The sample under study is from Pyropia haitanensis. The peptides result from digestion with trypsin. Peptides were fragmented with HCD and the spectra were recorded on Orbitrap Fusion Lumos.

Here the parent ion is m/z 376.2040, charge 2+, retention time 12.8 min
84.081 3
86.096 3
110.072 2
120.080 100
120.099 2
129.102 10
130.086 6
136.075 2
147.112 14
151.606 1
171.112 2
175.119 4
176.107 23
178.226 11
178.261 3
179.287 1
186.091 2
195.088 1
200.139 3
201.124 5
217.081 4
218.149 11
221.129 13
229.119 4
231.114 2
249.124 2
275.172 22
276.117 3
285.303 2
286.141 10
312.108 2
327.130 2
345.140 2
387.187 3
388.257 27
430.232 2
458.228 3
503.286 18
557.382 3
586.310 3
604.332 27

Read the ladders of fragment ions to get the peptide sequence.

Precursor record: m/z 376.2040 | charge 2+ | neutral mass 750.393 Da.

y series read C-terminus first; origin at water plus a proton (19.018):
y1 147.112: +128.094 = K
y2 218.149: +71.037 = A
y3 275.172: +57.023 = G
y4 388.257: +113.085 = L/I
y5 503.286: +115.029 = D
y6 604.332: +101.046 = T
The last y ion falls 147.07 short of MH+, which corresponds to F

Matched peptide: FTDLGAK. Calculated mass: 750.391 Da. Note that the steps do not separate L from I.

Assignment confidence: 99%
Matched peaks: {"K-NH3 immonium": 84.08, "L/I immonium": 86.10, "F immonium": 120.08, "y1-H2O+": 129.10, "y1-NH3+": 130.09, "y1+": 147.11, "int(LG)": 171.11, "y2-H2O+": 200.14, "y2-NH3+": 201.12, "int(TD)": 217.08, "y2+": 218.15, "a2+": 221.13, "int(DL)": 229.12, "b2-H2O+": 231.11, "b2+": 249.12, "y3+": 275.17, "int(DLG)": 286.14, "int(TDLG)": 387.19, "y4+": 388.26, "y5+": 503.29, "y6+": 604.33}